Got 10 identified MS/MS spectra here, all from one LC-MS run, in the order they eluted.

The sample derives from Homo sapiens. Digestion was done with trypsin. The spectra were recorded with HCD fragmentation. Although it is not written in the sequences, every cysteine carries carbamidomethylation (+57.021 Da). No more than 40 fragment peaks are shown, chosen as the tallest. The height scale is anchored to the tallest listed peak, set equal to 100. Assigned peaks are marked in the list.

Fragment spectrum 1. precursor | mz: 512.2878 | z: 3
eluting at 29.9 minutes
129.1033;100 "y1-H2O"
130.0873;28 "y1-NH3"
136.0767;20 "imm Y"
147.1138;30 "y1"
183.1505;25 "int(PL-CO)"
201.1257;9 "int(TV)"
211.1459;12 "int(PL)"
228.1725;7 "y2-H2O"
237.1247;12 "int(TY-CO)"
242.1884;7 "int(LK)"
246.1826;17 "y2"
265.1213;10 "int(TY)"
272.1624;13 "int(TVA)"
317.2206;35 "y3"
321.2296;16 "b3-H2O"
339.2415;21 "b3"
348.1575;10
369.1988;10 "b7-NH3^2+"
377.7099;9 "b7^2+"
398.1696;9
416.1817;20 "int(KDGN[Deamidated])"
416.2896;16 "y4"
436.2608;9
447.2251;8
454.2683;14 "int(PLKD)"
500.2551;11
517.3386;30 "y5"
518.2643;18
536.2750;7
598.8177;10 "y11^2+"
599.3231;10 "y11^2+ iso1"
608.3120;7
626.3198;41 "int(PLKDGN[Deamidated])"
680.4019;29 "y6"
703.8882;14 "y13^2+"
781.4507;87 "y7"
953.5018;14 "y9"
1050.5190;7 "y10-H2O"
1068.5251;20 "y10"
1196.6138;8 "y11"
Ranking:
  KPLKDGN[Deamidated]TYTVAVK - high, 90%
Error: +0.9 ppm
Matched intensity: 90%
Source protein: Acetyl-coenzyme A thioesterase (ACOT12, Q8WYK0)
Location: 459-472
Residues the ladder does not order: P2-L3, G6-N7

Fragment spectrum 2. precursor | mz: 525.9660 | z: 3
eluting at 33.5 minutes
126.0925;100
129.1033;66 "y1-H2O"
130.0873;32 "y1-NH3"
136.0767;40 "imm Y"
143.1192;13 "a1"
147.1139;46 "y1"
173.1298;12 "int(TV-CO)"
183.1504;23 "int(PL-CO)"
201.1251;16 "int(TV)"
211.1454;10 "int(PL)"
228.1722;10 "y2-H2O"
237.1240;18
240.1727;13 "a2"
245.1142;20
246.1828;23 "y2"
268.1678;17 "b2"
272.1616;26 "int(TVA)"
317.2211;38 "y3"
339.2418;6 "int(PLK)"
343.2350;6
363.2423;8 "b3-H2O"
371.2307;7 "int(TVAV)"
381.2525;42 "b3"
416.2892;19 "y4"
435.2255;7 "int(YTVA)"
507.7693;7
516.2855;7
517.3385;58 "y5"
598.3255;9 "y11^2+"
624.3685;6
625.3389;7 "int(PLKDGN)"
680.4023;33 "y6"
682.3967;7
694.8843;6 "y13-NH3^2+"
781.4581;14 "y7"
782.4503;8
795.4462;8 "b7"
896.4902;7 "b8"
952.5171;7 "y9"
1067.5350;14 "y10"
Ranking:
  [Acetyl]-KPLKDGNTYTVAVK - very high, 99%
Error: +5.9 ppm
Matched intensity: 78%
Source protein: Acetyl-coenzyme A thioesterase (ACOT12, Q8WYK0)
Location: 459-472
Residues the ladder does not order: K1-P2, G6-N7

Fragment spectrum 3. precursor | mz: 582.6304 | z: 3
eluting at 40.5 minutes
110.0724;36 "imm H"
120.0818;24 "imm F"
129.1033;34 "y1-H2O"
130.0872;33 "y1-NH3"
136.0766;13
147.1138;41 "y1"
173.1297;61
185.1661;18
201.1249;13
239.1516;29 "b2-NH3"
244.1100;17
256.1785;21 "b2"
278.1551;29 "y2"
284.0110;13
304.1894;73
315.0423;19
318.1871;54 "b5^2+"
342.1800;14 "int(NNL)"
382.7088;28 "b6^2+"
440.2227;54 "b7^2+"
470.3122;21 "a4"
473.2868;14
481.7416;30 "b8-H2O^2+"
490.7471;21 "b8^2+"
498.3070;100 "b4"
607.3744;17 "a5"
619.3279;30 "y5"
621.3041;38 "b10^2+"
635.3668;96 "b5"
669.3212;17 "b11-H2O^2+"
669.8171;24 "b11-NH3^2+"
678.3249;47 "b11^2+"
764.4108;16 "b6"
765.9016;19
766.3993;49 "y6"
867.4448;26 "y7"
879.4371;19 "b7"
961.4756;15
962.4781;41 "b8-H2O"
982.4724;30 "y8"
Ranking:
  VRLQ[Deamidated]HEDTFNNLMK - very high, 99%
Error: +7.3 ppm
Matched intensity: 79%
Source protein: Acetyl-coenzyme A thioesterase (ACOT12, Q8WYK0)
Location: 146-159
Residues the ladder does not order: V1-R2, L3-Q4

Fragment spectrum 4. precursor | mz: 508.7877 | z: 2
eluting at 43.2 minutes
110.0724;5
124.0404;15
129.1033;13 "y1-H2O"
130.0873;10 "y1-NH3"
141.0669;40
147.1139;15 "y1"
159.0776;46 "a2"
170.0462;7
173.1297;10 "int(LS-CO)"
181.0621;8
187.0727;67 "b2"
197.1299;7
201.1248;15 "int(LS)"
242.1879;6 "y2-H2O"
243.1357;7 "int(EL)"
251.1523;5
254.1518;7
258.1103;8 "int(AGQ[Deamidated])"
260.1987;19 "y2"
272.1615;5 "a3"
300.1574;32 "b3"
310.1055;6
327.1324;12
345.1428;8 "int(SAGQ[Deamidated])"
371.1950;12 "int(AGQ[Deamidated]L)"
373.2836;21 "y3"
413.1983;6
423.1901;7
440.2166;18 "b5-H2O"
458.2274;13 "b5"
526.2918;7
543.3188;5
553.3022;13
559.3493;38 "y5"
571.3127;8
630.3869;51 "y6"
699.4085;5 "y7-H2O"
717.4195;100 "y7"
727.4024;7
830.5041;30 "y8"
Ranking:
  GELSAGQ[Deamidated]LLK - very high, 99%
Error: +5.8 ppm
Matched intensity: 77%
Source protein: Acetyl-coenzyme A thioesterase (ACOT12, Q8WYK0)
Location: 24-33
Residues the ladder does not order: G1-E2, G6-Q7

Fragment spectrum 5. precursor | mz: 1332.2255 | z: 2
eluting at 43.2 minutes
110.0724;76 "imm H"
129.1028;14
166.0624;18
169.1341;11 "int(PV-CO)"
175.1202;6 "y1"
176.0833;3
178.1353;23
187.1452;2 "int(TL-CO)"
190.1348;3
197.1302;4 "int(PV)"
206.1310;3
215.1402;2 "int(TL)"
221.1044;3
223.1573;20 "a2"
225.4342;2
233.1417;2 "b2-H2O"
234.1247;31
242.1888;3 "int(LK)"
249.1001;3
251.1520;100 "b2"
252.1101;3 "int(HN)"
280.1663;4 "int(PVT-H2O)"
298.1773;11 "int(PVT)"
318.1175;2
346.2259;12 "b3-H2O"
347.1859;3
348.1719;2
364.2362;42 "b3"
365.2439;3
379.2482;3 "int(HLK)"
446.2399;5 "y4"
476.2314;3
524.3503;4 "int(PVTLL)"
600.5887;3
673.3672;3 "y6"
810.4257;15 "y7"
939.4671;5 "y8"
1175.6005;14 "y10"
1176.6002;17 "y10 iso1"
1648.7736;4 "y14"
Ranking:
  IHLKPVTLLTEQDHVEHNLAAER - high, 90%
Error: +6.5 ppm
Matched intensity: 76%
Source protein: Acetyl-coenzyme A thioesterase (ACOT12, Q8WYK0)
Location: 121-143
Residues the ladder does not order: I1-H2, K4-L9, T10-D13, H14-V15, N18-L19, A20-E22

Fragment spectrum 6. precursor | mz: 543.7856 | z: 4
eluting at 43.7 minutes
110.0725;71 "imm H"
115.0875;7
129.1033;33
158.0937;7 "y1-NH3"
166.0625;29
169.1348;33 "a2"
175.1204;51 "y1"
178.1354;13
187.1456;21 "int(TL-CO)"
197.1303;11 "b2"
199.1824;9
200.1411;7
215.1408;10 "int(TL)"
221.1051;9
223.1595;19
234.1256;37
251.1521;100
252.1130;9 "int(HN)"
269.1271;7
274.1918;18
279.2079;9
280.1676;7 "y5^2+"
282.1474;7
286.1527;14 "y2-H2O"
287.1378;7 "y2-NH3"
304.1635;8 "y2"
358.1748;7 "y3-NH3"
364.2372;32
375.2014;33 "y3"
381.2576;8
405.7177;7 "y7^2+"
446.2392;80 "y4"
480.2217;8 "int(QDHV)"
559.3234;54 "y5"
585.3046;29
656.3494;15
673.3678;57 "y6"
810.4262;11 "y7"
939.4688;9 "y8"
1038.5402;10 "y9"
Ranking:
  PVTLLTEQDHVEHNLAAER - very high, 99%
Error: +7.4 ppm
Matched intensity: 57%
Source protein: Acetyl-coenzyme A thioesterase (ACOT12, Q8WYK0)
Location: 125-143
Residues the ladder does not order: P1-V2, T3-H10

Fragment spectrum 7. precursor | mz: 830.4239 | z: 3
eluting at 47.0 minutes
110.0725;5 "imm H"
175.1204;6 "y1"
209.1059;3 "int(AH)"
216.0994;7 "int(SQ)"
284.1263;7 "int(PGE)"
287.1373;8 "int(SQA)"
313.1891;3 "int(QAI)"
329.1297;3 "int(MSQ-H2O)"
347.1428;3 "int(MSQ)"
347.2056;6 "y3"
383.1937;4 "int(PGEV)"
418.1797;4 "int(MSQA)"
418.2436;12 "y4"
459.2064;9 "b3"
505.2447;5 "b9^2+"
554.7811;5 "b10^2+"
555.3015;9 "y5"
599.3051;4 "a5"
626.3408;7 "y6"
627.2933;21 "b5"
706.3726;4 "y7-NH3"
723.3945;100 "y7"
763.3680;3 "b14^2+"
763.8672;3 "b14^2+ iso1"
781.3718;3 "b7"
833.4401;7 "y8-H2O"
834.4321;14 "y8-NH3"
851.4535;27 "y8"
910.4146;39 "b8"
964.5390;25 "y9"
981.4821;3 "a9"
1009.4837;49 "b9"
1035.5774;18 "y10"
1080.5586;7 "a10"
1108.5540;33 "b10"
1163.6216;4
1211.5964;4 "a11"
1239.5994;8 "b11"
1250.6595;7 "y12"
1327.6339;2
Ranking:
  [Acetyl]-MERPAPGEVVMSQAIQPAHATAR - very high, 99%
Error: +7.4 ppm
Matched intensity: 99%
Source protein: Acetyl-coenzyme A thioesterase (ACOT12, Q8WYK0)
Location: 1-23
Residues the ladder does not order: M1-R3, P4-A5, P6-G7, S12-Q13, T21-A22

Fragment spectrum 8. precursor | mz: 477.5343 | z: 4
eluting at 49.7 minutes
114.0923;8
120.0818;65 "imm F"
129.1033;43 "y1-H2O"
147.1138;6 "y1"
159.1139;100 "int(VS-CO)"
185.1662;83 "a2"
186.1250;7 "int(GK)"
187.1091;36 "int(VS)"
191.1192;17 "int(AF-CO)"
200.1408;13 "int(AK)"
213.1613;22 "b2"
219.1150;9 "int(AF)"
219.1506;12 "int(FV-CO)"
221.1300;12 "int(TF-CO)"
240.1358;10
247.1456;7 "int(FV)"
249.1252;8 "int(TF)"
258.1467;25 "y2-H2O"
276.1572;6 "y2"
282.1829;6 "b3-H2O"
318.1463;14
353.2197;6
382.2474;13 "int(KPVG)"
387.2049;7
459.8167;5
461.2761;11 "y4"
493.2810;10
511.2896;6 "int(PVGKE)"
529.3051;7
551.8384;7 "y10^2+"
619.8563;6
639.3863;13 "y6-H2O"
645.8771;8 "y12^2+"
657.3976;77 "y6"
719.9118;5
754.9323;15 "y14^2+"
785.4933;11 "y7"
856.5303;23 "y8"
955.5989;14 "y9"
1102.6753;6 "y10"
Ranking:
  LVSVAFSTFVAKPVGKEK - very high, 99%
Error: +8.0 ppm
Matched intensity: 90%
Source protein: Acetyl-coenzyme A thioesterase (ACOT12, Q8WYK0)
Location: 103-120
Residues the ladder does not order: L1-V2, S3-V4, A5-F6, S7-T8, P13-V14, G15-K16

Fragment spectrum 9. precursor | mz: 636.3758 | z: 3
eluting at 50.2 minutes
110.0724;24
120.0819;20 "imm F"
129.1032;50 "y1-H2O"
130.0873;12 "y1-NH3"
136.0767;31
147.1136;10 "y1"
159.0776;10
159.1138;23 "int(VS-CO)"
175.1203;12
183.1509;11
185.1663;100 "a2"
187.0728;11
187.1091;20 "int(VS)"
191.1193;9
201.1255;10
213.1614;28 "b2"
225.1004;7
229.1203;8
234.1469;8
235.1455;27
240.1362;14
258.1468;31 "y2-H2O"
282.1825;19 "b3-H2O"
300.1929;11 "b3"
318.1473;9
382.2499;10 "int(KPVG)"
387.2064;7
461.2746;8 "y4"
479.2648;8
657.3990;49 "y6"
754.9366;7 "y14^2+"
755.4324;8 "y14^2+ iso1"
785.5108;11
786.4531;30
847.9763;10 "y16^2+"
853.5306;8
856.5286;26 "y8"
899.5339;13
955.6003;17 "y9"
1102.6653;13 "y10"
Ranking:
  LVSVAFSTFVAKPVGKEK - very high, 99%
Error: +6.7 ppm
Matched intensity: 64%
Source protein: Acetyl-coenzyme A thioesterase (ACOT12, Q8WYK0)
Location: 103-120
Residues the ladder does not order: L1-V2, A5-T8, A11-K12, P13-V14, G15-E17

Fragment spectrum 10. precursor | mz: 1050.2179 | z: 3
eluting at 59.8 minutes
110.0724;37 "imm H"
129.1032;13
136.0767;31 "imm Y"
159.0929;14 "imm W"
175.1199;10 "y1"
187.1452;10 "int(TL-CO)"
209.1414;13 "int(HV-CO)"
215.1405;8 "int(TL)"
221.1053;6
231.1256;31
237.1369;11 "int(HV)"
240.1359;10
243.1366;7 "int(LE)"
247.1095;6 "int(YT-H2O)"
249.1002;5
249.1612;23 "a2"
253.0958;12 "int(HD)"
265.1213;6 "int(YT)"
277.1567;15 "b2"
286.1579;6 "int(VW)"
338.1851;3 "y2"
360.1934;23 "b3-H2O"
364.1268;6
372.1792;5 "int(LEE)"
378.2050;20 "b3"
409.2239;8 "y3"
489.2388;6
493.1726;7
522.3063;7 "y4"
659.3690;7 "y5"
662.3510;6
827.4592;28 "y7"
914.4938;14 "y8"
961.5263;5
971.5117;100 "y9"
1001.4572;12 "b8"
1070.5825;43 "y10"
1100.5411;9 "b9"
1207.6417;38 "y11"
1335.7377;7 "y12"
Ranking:
  IYTLEEHDVLSVWVEKHVGSPAHLAYR - very high, 99%
Error: +5.6 ppm
Matched intensity: 85%
Source protein: Acetyl-coenzyme A thioesterase (ACOT12, Q8WYK0)
Location: 379-405
Residues the ladder does not order: I1-Y2, L4-D8, L10-E15, P21-A22